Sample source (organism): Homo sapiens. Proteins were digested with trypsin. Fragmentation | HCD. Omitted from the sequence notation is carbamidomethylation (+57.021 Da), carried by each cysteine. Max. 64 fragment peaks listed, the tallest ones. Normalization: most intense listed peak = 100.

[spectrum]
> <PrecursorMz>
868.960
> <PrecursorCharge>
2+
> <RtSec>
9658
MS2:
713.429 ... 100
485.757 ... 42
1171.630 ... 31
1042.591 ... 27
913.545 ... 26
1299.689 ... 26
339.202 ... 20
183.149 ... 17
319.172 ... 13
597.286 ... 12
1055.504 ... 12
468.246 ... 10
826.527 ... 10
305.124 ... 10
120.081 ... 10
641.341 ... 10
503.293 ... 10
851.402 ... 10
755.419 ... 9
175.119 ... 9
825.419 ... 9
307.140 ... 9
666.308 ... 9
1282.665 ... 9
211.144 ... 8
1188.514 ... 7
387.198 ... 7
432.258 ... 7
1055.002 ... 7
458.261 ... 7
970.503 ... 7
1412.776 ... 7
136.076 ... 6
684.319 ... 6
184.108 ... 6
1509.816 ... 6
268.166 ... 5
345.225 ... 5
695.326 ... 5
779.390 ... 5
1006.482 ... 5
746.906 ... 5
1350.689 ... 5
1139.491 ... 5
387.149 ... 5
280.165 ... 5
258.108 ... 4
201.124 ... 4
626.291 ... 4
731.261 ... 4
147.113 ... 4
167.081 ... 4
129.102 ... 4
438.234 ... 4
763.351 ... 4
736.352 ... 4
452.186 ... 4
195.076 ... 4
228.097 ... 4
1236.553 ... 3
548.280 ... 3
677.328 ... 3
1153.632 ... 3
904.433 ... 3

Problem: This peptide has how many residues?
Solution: It contains 16 residues.

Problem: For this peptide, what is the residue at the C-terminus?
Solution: R, arginine.

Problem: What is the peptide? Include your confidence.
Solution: (carb)-PSPIQEESIPIALSGR, secure

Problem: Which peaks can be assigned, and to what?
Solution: {"713.429": "y7", "1171.630": "y11", "1042.591": "y10", "913.545": "y9", "1299.689": "y12", "339.202": "int PIQ", "183.149": "int PI-CO", "319.172": "y3", "597.286": "int PIQEE", "468.246": "int PIQE", "641.341": "y12-H2O(2+)", "503.293": "y5", "755.419": "y14(2+)", "175.119": "y1", "307.140": "b3-H2O", "1282.665": "y12-NH3", "211.144": "int PI", "432.258": "y4", "1412.776": "y13", "684.319": "int PIQEES", "1509.816": "y14", "1006.482": "b9-H2O", "746.906": "y14-NH3(2+)", "387.149": "int QEE", "258.108": "int QE", "201.124": "int SI", "438.234": "b4", "228.097": "b2", "548.280": "b5-H2O", "677.328": "b6-H2O"}